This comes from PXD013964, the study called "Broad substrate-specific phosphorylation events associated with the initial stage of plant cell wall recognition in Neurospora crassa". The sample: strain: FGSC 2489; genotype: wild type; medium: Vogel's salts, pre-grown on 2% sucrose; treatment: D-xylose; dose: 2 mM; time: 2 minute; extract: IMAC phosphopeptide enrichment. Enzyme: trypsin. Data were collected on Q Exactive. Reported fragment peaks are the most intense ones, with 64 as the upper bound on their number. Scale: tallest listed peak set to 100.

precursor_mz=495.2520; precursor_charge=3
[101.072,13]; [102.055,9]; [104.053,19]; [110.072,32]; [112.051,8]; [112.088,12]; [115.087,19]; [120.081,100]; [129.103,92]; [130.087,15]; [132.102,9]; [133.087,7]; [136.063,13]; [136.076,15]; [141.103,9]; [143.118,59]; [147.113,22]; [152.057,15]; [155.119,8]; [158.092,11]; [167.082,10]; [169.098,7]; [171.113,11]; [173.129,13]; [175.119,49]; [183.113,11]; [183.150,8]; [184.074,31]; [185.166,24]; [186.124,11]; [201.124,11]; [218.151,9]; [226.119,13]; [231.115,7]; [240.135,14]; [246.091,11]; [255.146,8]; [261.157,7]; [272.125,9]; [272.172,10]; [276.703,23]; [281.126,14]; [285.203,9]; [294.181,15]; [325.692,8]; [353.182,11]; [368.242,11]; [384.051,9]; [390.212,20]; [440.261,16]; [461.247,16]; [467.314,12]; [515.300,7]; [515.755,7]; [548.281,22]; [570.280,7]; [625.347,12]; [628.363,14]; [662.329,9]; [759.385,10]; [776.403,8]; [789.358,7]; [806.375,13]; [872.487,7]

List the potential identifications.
{"RKT(ph)VLGSNSASQR": "98%"}

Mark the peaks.
101.072 → immonium Q
112.088 → immonium R-NH3
158.092 → y1-NH3
175.119 → y1
285.203 → b2
368.242 → b3-H3PO4
390.212 → y3
461.247 → y4
467.314 → b4-H3PO4
548.281 → y5
662.329 → y6
789.358 → y8-NH3
806.375 → y8

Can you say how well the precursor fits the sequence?
Referenced to the computed m/z of 495.2507, the error is +2.5 ppm.